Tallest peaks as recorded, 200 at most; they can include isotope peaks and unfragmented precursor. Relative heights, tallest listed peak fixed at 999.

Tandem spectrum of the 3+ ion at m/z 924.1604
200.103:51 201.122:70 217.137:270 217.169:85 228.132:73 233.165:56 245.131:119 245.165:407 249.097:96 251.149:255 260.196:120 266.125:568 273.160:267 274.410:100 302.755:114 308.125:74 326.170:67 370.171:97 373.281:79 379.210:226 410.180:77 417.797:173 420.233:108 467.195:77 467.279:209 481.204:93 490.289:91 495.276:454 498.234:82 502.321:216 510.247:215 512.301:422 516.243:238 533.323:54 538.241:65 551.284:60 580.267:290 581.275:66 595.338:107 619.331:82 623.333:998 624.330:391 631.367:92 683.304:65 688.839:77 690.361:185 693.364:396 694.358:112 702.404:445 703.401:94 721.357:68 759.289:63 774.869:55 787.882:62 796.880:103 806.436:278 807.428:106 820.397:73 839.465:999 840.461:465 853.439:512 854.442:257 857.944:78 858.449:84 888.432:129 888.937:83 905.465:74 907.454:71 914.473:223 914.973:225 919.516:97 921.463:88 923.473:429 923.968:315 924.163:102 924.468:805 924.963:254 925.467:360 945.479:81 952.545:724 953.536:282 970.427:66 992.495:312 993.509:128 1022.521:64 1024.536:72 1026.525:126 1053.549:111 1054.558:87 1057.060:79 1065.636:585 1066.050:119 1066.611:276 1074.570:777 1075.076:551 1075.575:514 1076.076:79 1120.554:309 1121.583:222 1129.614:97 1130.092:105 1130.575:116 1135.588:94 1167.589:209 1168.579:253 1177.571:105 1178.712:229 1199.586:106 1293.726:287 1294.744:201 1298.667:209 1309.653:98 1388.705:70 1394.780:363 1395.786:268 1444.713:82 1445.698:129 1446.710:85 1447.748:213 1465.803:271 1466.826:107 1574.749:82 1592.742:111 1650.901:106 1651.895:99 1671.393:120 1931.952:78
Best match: IMIHQPSGGAQGQATDILIHAEEIIK, 99%
Formula: C121H200N34O38S
Calculated monoisotopic mass: 2769.4483 Da
Backbone bonds with an ion: 20 of 25
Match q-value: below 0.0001
Measured neutral mass: 2769.459 Da
Order not shown by the fragments: I1-M2, I3-H4, P6-S7, I25-K26
Peak annotations:
839.465: y7
623.333: b5
1074.570: y21²⁺
952.545: y8
1065.636: y9
266.125: internal HQ
1075.076: y21²⁺ M+1
1075.575: y21²⁺ M+2
840.461: y7 M+1
495.276: b4
702.404: y6
1394.780: y12
992.495: b10
1120.554: b11
1293.726: y11
1465.803: y13
217.137: a2
1395.786: y12 M+1
251.149: internal IH
1178.712: y10
379.210: internal IHQ
502.321: y4
510.247: internal MIHQ
467.279: a4
1026.525: b20-NH3²⁺
260.196: y2
245.131: b2
1066.050: y21-NH3²⁺
1592.742: b16
420.233: y7²⁺
595.338: a5
1650.901: y15
807.428: b7
1199.586: b23²⁺
1130.092: y22-NH3²⁺
1177.571: b12
796.880: b16²⁺
1651.895: y15 M+1
1129.614: y22-H2O²⁺
370.171: internal QPSG
631.367: y5
921.463: b9
498.234: internal PSGGAQ
1574.749: b16-H2O
1076.076: y21²⁺ M+3
373.281: y3
688.839: b14²⁺
787.882: b16-H2O²⁺
533.323: y9²⁺
200.103: internal AQ

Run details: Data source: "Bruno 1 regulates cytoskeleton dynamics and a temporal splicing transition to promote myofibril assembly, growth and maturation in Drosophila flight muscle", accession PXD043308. Sampled organism(s): Drosophila melanogaster. Sample details: material: flight muscle. The protease here was trypsin. Data were collected with HCD fragmentation on Q Exactive HF.